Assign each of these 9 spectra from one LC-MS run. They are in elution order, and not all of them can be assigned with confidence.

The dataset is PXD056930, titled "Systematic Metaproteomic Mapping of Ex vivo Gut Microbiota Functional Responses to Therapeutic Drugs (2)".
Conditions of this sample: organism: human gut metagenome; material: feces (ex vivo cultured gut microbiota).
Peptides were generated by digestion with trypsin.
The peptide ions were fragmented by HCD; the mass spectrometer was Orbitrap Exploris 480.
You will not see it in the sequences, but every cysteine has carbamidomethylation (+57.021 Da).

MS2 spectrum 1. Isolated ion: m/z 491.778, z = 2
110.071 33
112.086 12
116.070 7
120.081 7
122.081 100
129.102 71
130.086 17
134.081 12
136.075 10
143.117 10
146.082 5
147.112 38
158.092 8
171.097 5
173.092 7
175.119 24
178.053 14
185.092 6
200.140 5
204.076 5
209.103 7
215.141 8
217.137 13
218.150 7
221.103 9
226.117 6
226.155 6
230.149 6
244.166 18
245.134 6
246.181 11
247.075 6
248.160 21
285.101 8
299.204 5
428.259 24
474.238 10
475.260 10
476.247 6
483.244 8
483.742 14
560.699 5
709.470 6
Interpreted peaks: none made
Likeliest peptide: unidentified

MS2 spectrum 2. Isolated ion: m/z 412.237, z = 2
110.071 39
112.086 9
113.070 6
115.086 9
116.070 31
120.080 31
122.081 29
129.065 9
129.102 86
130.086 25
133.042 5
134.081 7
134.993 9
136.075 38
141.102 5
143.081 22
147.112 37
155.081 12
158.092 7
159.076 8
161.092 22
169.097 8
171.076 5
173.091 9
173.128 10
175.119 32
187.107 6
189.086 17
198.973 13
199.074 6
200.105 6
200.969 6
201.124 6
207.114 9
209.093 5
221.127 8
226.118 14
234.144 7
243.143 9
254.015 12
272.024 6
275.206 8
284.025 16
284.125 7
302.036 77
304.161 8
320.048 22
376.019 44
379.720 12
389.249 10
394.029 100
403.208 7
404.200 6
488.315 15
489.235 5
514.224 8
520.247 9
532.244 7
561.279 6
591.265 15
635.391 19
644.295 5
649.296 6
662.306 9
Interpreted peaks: 147.112 y1; 275.206 y2; 389.249 y3; 488.315 y4; 635.391 y5; 189.086 b2; 129.102 y1-H2O; 130.086 y1-NH3; 171.076 b2-H2O; 161.092 a2; 120.080 imm(F)
Likeliest peptide: STFVNKK 0.80

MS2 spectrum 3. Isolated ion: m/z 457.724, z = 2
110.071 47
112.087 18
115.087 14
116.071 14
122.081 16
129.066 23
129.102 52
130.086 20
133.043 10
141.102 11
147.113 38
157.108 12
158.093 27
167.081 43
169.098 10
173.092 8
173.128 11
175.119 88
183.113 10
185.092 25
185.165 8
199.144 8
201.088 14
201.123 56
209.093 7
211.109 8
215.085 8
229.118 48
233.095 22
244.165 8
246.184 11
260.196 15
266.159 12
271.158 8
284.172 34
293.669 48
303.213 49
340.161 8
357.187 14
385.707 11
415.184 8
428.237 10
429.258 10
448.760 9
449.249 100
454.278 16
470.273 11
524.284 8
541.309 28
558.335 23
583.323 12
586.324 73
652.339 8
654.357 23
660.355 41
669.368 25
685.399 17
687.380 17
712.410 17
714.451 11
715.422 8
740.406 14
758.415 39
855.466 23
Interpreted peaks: 147.113 y1; 284.172 y2; 454.278 y4; 583.323 y5; 654.357 y6; 129.102 y1-H2O; 130.086 y1-NH3; 266.159 y2-H2O; 233.095 a2; 110.071 imm(H)
Likeliest peptide: EMAEAVHK 0.90
Formula: C38H63N11O13S
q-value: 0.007
Residues the ladder does not order: E1-M2, A5-V6
Apparently also in the isolation window: RAELAQAR (2+, m/z 457.76): 175.119 y1; 357.187 b3; 470.273 b4; 541.309 b5; 558.335 y5; 669.368 b6; 687.380 y6; 740.406 b7; 758.415 y7

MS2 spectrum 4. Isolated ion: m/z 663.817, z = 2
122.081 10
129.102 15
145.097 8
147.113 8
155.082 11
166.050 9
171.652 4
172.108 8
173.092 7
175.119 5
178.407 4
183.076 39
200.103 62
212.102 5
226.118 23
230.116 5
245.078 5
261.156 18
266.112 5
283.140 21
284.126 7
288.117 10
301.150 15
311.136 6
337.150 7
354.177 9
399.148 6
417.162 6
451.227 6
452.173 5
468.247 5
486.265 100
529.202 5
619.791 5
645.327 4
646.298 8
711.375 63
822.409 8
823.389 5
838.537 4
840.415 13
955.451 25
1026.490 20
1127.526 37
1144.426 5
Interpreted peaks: 147.113 y1; 261.156 y3; 486.265 y5; 711.375 y7; 840.415 y8; 955.451 y9; 1026.490 y10; 1127.526 y11; 200.103 b2; 301.150 b3; 129.102 y1-H2O; 822.409 y8-H2O; 823.389 y8-NH3; 619.791 y12-NH3²⁺; 183.076 b2-NH3; 283.140 b3-H2O; 284.126 b3-NH3; 354.177 b4-H2O; 172.108 a2; 145.097 int TA-CO; 155.082 int TA-H2O; 173.092 int TA; 226.118 int PQ; 245.078 int DE; 288.117 int TAD; 417.162 int TADE; 451.227 int PQPQ
Likeliest peptide: AQTADEPQPQGGK 0.99
Formula: C54H87N17O22
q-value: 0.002
Residues the ladder does not order: A1-Q2, P7-Q8, P9-Q10

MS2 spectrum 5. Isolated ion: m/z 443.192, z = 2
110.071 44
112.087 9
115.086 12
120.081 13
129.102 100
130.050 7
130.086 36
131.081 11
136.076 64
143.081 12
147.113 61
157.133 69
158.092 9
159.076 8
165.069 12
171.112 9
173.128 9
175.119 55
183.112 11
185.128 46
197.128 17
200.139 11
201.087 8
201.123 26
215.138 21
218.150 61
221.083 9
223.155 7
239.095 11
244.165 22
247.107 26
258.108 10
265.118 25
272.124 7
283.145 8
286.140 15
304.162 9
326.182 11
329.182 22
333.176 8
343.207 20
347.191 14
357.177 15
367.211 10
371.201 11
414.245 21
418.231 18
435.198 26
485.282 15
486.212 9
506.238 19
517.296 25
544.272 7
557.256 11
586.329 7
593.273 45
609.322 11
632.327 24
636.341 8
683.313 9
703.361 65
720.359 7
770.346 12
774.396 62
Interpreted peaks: 175.119 y1; 304.162 y2; 435.198 y3; 506.238 y4; 593.273 y5; 158.092 y1-NH3; 265.118 a2; 112.087 imm(R-NH3); 136.076 imm(Y)
Likeliest peptide: EYSAMER 0.85
Formula: C36H56N10O14S
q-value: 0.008
Residues the ladder does not order: E1-Y2

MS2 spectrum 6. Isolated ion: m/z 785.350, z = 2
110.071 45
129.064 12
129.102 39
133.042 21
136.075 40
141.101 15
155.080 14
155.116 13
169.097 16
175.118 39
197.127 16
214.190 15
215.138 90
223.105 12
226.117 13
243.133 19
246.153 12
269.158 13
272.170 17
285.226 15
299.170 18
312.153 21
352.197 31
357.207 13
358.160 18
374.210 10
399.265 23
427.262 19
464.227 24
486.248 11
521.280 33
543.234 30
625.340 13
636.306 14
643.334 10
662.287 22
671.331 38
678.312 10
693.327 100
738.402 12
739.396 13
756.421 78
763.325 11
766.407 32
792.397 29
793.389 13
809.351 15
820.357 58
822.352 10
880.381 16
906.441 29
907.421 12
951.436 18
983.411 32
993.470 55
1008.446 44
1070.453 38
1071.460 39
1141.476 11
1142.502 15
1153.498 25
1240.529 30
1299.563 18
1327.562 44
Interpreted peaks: none made
Likeliest peptide: unassigned

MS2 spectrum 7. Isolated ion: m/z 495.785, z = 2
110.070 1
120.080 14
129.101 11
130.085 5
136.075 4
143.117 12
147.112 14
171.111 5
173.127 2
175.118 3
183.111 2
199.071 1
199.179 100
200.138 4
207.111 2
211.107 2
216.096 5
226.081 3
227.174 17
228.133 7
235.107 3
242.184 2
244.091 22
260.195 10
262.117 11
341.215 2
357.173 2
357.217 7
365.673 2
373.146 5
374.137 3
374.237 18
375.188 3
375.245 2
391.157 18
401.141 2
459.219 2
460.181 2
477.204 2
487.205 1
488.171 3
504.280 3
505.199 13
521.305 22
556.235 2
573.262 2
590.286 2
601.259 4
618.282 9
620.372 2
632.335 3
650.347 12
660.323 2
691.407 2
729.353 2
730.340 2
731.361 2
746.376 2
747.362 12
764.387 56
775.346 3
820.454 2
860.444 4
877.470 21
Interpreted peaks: 147.112 y1; 260.195 y2; 374.237 y3; 521.305 y4; 650.347 y5; 764.387 y6; 877.470 y7; 227.174 b2; 341.215 b3; 731.361 b6; 129.101 y1-H2O; 130.085 y1-NH3; 242.184 y2-H2O; 504.280 y4-NH3; 632.335 y5-H2O; 746.376 y6-H2O; 747.362 y6-NH3; 860.444 y7-NH3; 199.179 a2; 200.138 int LN-CO; 216.096 int NE-CO; 226.081 int NE-H2O; 228.133 int LN; 244.091 int NE; 262.117 int FN; 357.173 int LNE; 373.146 int NEF-H2O; 391.157 int NEF; 505.199 int NEFN; 120.080 imm(F)
Likeliest peptide: LLNEFNLK 0.99
Formula: C46H75N11O13
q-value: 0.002
Residues the ladder does not order: none

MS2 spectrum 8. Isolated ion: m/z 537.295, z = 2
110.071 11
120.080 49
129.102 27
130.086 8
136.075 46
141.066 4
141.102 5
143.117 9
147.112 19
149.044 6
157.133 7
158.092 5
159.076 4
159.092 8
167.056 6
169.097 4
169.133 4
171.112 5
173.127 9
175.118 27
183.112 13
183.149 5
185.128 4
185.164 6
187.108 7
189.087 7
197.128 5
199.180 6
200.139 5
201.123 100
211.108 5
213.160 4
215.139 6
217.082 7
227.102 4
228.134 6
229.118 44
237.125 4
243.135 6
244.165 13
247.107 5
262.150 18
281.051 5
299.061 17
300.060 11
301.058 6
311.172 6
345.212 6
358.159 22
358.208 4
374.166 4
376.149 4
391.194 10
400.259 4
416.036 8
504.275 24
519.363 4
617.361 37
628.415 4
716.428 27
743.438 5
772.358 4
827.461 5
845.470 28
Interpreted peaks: 175.118 y1; 262.150 y2; 391.194 y3; 504.275 y4; 617.361 y5; 716.428 y6; 845.470 y7; 229.118 b2; 358.159 b3; 158.092 y1-NH3; 374.166 y3-NH3; 827.461 y7-H2O; 211.108 b2-H2O; 201.123 a2; 185.164 int VL-CO; 189.087 int ES-CO; 213.160 int VL; 215.139 int LE-CO; 217.082 int ES; 243.135 int LE
Likeliest peptide: DLEVLLESR 0.99
Formula: C46H80N12O17
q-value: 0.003
Residues the ladder does not order: D1-L2

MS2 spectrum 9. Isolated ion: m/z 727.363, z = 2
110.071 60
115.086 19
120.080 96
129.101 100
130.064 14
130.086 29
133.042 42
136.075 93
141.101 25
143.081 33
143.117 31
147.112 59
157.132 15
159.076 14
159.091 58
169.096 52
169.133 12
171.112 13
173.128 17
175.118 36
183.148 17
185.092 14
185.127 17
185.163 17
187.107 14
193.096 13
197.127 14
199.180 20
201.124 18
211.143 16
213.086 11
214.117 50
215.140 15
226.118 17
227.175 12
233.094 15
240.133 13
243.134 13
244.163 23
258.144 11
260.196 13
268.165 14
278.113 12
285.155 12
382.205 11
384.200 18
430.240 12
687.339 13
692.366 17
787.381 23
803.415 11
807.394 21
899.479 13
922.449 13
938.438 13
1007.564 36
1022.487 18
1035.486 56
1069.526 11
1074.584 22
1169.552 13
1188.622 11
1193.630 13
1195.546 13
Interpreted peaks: 147.112 y1; 244.163 y2; 430.240 y3; 687.339 y6; 1022.487 y9; 1169.552 y10; 143.081 b2; 214.117 b3; 285.155 b4; 129.101 y1-H2O; 130.086 y1-NH3; 115.086 a2; 120.080 imm(F); 159.091 imm(W)
Likeliest peptide: AAAAFSTFGAEWPK 0.90
Formula: C69H96N16O19
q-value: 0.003
Residues the ladder does not order: S6-F8, G9-E11